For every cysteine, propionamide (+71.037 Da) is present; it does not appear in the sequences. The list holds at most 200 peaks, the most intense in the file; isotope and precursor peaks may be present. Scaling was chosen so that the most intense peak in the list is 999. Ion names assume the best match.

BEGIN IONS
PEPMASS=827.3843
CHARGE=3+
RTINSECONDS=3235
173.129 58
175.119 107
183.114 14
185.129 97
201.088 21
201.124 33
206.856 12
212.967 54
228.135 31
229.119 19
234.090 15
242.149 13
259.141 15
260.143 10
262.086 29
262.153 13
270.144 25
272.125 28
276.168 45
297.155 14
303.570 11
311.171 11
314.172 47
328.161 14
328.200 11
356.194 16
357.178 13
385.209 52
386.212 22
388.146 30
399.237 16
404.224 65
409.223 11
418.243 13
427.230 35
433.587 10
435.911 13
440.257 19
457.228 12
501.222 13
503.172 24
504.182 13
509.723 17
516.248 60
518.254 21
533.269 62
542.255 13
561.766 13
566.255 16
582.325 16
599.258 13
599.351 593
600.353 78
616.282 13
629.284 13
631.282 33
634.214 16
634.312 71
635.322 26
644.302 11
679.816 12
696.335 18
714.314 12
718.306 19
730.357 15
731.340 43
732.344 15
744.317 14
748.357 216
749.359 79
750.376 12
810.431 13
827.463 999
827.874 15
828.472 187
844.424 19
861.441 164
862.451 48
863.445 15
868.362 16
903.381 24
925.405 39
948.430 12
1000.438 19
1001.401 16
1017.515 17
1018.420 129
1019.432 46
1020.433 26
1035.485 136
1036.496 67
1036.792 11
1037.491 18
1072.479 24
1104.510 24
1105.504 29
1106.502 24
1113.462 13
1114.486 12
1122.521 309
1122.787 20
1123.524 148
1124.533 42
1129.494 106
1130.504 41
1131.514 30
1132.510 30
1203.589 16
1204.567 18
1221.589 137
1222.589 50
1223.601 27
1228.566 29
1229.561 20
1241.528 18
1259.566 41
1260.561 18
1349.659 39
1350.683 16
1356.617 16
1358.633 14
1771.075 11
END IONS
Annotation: 175.119 (y1); 276.168 (y2); 404.224 (y3); 533.269 (y4); 634.312 (y5); 748.357 (y6); 861.441 (y7); 1035.485 (y8); 518.254 (y8²⁺); 1122.521 (y9); 561.766 (y9²⁺); 1221.589 (y10); 1349.659 (y11); 185.129 (b2); 314.172 (b3); 385.209 (b4); 516.248 (b5); 631.282 (b6); 718.306 (b7); 903.381 (b9); 1018.420 (b10); 1259.566 (b12); 1358.633 (b13); 259.141 (y2-NH3); 386.212 (y3-H2O); 730.357 (y6-H2O); 731.340 (y6-NH3); 844.424 (y7-NH3); 1104.510 (y9-H2O); 1105.504 (y9-NH3); 1203.589 (y10-H2O); 1204.567 (y10-NH3); 1001.401 (b10-NH3); 1114.486 (b11-NH3); 1241.528 (b12-H2O); 201.088 (internal AE); 201.124 (internal DL-CO); 228.135 (internal QV); 229.119 (internal DL); 234.090 (internal SC-CO); 242.149 (internal LQ); 262.086 (internal SC); 272.125 (internal AEA); 357.178 (internal QDL); 388.146 (internal DSGQ); 732.344 (y6-NH3 M+1); 749.359 (y6 M+1); 862.451 (y7 M+1); 1019.432 (b10 M+1); 1020.433 (b10 M+2); 1036.496 (y8 M+1); 1037.491 (y8 M+2); 1106.502 (y9-NH3 M+1); 1123.524 (y9 M+1); 1124.533 (y9 M+2); 1222.589 (y10 M+1); 1223.601 (y10 M+2); 1260.561 (b12 M+1)
Call: LAEAMDSGQDLQVSCLNTEQTR
Estimated probability: 99%
Modifications: only the fixed ones
Theoretical neutral mass: 2479.1319 Da
Mass error: -0.3 ppm
Bond coverage: 19 of 21
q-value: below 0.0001
Organism: Bos taurus

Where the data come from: The sample analysed here came from Bos taurus. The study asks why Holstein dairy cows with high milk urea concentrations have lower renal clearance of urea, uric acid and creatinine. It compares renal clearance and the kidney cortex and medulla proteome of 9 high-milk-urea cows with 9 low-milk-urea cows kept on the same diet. Enzyme used for proteolysis: trypsin. The instrument was Q Exactive HF.